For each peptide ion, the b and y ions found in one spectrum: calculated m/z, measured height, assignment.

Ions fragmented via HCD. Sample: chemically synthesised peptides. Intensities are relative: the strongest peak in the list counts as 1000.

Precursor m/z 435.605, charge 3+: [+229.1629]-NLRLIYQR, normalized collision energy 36
466.241 1000 <y3>;
175.119 780 <y1>;
579.325 700 <y4>;
307.203 650 <b3++>;
692.409 650 <y5>;
344.213 610 <b1>;
420.287 530 <b5++>;
457.297 490 <b2>;
501.819 470 <b6++>;
565.848 380 <b7++>;
363.745 230 <b4++>;
303.178 190 <y2>;
481.301 120 <y7++>;
424.759 50 <y6++>;
839.566 50 <b5>;
1002.630 40 <b6>;
233.624 30 <y3++>;
613.398 20 <b3>;
726.482 20 <b4>;
848.510 20 <y6>

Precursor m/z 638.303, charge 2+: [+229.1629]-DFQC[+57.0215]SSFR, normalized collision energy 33
175.119 1000 <y1>;
345.197 860 <b1>;
931.409 350 <y7>;
620.324 320 <b3>;
954.419 200 <b6>;
492.266 190 <b2>;
322.187 150 <y2>;
867.387 120 <b5>;
780.355 110 <b4>;
496.251 100 <y4>;
656.282 100 <y5>;
409.219 90 <y3>;
1101.487 80 <b7>;
784.341 70 <y6>

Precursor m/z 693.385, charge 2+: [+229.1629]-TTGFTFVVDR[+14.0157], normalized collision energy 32
189.135 1000 <y1>;
1197.635 260 <b9>;
331.218 200 <b1>;
884.472 140 <b6>;
737.403 110 <b5>;
983.540 100 <b7>;
1055.552 100 <y9>;
432.266 90 <b2>;
636.355 80 <b4>;
954.504 60 <y8>;
1082.608 50 <b8>;
489.287 40 <b3>;
750.414 40 <y6>;
304.162 30 <y2>;
649.367 30 <y5>;
403.230 20 <y3>;
502.298 20 <y4>;
897.483 20 <y7>

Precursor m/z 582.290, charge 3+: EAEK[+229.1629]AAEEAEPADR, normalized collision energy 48
458.236 1000 <y4>;
175.119 910 <y1>;
201.087 430 <b2>;
658.315 270 <y6>;
787.358 130 <y7>;
916.401 110 <y8>;
330.130 100 <b3>;
361.183 100 <y3>;
687.387 90 <b4>;
587.278 80 <y5>;
758.425 80 <b5>;
229.622 70 <y4++>;
290.146 70 <y2>;
181.095 50 <y3++>;
987.438 40 <y9>;
829.462 20 <b6>;
958.504 20 <b7>;
1058.475 20 <y10>

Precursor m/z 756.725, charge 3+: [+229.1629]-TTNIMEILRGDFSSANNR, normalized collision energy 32
737.400 1000 <b11++>;
675.350 540 <y12++>;
795.374 450 <y7>;
919.476 360 <b6>;
659.393 260 <b4>;
175.119 240 <y1>;
651.376 240 <b9++>;
967.423 210 <y9>;
1047.528 130 <b17++>;
331.218 120 <b1>;
546.308 120 <b3>;
969.479 120 <y17++>;
790.433 110 <b5>;
897.966 100 <b14++>;
990.507 100 <b16++>;
648.306 90 <y6>;
810.935 90 <b12++>;
933.485 90 <b15++>;
1032.560 90 <b7>;
854.451 80 <b13++>;
561.274 60 <y5>;
805.391 60 <y14++>;
910.401 60 <y8>;
918.955 50 <y16++>;
289.162 40 <y2>;
432.266 40 <b2>;
618.808 40 <y11++>;
861.933 40 <y15++>;
474.242 30 <y4>;
562.266 30 <y10++>;
739.871 30 <y13++>;
403.205 20 <y3>;
679.887 20 <b10++>;
1145.644 20 <b8>

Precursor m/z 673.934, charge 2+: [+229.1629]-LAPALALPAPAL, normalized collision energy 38
300.192 1000 <y3>;
766.502 770 <b6>;
879.586 400 <b7>;
414.291 390 <b2>;
695.465 360 <b5>;
582.381 230 <b4>;
343.254 140 <b1>;
468.282 110 <y5>;
203.139 80 <y2>;
1047.676 70 <b9>;
371.229 60 <y4>;
765.487 30 <y8>;
511.344 20 <b3>;
581.366 20 <y6>;
976.639 20 <b8>

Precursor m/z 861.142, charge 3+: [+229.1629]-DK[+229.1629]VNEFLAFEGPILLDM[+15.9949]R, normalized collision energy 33
688.403 1000 <b8++>;
652.884 950 <b7++>;
596.342 720 <b6++>;
826.458 420 <b10++>;
522.808 360 <b5++>;
854.969 260 <b11++>;
322.154 250 <y2>;
761.937 240 <b9++>;
930.508 180 <y8>;
458.287 90 <b4++>;
873.486 80 <y7>;
345.197 70 <b1>;
960.038 70 <b13++>;
1059.550 70 <y9>;
1206.619 70 <y10>;
550.265 60 <y4>;
663.349 60 <y5>;
1130.635 60 <b16++>;
1277.656 50 <y11>;
175.119 40 <y1>;
401.265 40 <b3++>;
437.247 40 <y7++>;
1016.580 40 <b14++>;
1044.609 40 <b5>;
1191.677 40 <b6>;
437.181 30 <y3>;
1304.761 30 <b7>;
1375.799 30 <b8>;
351.731 20 <b2++>;
776.433 20 <y6>;
801.523 20 <b3>;
915.566 20 <b4>;
1390.740 20 <y12>;
702.455 10 <b2>

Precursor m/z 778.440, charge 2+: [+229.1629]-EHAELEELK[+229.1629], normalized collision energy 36
489.360 1000 <y2>;
376.276 980 <y1>;
359.213 580 <b1>;
696.351 490 <b4>;
860.529 490 <y5>;
1197.668 490 <y8>;
1060.609 470 <y7>;
496.272 430 <b2>;
747.445 390 <y4>;
989.572 370 <y6>;
938.478 270 <b6>;
567.309 150 <b3>;
1180.605 140 <b8>;
618.402 130 <y3>;
599.337 120 <y8++>

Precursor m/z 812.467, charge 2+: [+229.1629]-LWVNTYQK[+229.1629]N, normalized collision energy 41
343.254 1000 <b1>;
529.334 660 <b2>;
628.402 250 <b3>;
490.319 210 <y2>;
742.445 190 <b4>;
618.377 120 <y3>;
843.493 120 <b5>;
996.531 120 <y6>;
882.488 110 <y5>;
781.441 100 <y4>;
1095.600 80 <y7>;
1134.615 80 <b7>;
1006.556 70 <b6>;
1281.679 40 <y8>

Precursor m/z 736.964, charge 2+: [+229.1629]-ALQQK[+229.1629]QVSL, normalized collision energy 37
578.366 1000 <b6++>;
301.207 550 <b1>;
627.900 480 <b7++>;
514.337 390 <b5++>;
414.291 330 <b2>;
671.416 270 <b8++>;
542.350 240 <b3>;
670.409 150 <b4>;
803.519 120 <y5>;
1059.636 90 <y7>;
1172.720 90 <y8>;
931.577 80 <y6>;
219.134 40 <y2>;
1155.725 20 <b6>;
1027.666 10 <b5>

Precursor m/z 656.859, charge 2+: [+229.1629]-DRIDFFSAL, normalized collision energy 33
365.208 1000 <b4++>;
555.793 570 <b7++>;
591.311 540 <b8++>;
512.277 220 <b6++>;
203.139 180 <y2>;
132.102 150 <y1>;
438.742 140 <b5++>;
729.409 130 <b4>;
345.197 110 <b1>;
1023.546 60 <b6>;
1110.578 60 <b7>;
290.171 50 <y3>;
501.298 40 <b2>;
876.478 40 <b5>;
968.520 40 <y8>;
584.308 20 <y5>;
437.239 10 <y4>;
614.382 10 <b3>

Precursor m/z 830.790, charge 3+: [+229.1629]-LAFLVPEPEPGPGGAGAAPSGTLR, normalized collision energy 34
633.333 1000 <y15++>;
773.512 940 <b5>;
674.444 650 <b4>;
630.357 300 <y6>;
556.296 290 <y13++>;
829.453 260 <y9>;
561.360 210 <b3>;
1265.660 210 <y15>;
999.608 180 <b7>;
701.394 140 <y7>;
1225.703 130 <b9>;
957.511 110 <y11>;
1111.585 110 <y13>;
584.807 100 <y14++>;
900.490 100 <y10>;
414.291 90 <b2>;
1014.533 90 <y12>;
343.254 70 <b1>;
1168.607 70 <y14>;
746.381 60 <y17++>;
772.431 60 <y8>;
175.119 40 <y1>;
859.429 30 <y19++>;
1491.755 30 <y17>;
1394.702 20 <y16>;
446.272 10 <y4>